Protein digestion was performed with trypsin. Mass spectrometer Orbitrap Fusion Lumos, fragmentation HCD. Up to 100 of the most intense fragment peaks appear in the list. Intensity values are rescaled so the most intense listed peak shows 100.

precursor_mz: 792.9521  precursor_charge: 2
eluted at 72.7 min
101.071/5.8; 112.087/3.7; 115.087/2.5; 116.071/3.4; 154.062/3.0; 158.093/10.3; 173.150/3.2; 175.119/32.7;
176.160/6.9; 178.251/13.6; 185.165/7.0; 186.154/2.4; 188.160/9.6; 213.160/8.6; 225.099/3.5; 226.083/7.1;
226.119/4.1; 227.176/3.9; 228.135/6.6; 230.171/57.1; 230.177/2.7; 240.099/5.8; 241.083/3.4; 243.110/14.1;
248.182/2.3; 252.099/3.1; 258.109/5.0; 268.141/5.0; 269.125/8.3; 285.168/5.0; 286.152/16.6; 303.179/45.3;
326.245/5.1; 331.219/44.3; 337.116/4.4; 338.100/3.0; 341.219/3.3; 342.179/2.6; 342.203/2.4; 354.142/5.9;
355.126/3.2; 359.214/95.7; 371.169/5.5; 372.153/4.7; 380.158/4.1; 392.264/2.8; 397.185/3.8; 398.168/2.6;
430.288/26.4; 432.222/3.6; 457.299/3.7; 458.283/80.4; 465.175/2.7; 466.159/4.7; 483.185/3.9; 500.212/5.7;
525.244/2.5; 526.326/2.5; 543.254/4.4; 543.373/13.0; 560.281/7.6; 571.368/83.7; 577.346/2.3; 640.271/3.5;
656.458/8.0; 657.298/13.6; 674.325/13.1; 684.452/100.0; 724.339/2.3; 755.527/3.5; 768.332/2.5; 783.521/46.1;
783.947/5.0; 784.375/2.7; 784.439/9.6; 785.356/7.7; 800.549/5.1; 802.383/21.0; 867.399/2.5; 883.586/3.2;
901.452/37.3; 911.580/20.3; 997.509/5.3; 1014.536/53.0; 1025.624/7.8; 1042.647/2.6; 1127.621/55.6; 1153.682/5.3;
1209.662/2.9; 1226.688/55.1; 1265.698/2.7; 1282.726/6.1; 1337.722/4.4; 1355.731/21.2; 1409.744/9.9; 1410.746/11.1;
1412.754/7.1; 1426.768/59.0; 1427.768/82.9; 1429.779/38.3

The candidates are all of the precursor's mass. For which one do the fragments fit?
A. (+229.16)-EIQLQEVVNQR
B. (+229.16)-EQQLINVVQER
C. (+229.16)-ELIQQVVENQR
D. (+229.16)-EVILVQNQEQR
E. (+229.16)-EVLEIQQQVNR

D
Counting the matched b and y ions gives 5 for A, 5 for B, 5 for C, 19 for D and 7 for E.

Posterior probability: 99%
Marked peaks: 684.452: b4; 359.214: b1; 571.368: b3; 458.283: b2; 230.171: cleaved tag; 1127.621: y9; 1226.688: y10; 1014.536: y8; 783.521: b5; 303.179: y2; 331.219: a1; 901.452: y7; 175.119: y1; 430.288: a2; 802.383: y6; 911.580: b6; 286.152: y2-NH3; 243.110: int. QN; 657.298: y5-NH3; 674.325: y5; 543.373: a3; 158.093: y1-NH3; 784.439: parent-NH3^2; 213.160: int. VI; 656.458: a4; 1025.624: b7; 785.356: y6-NH3; 560.281: y4; 185.165: int. VI-CO; 228.135: int. VQ; 1282.726: b9; 354.142: int. NQE-H2O; 101.071: immonium Q; 240.099: int. QE-H2O; 500.212: int. QNQE; 371.169: int. QNQ; 997.509: y8-NH3; 1153.682: b8; 326.245: int. VIL; 285.168: y2-H2O; 783.947: parent-H2O^2; 258.109: int. QE; 372.153: int. NQE; 543.254: y4-NH3; 227.176: int. IL; 112.087: immonium R-NH3; 432.222: y3; 755.527: a5; 341.219: int. LVQ; 883.586: a6; 1209.662: y10-NH3; 1265.698: b9-NH3; 784.375: y6-H2O; 342.179: int. VQN